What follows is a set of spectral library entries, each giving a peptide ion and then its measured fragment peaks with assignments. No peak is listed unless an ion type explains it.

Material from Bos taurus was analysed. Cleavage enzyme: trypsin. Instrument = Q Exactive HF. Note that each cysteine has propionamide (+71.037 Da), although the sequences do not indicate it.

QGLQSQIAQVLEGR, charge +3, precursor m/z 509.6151
-----
175.119|665 y1;
232.140|462 y2;
361.186|356 y3;
474.266|999 y4;
573.334|977 y5;
642.321|758 b6;
684.363|435 y6-NH3;
701.391|827 y6;
737.397|554 b7-H2O;
772.430|989 y7
-----
Match probability: 99%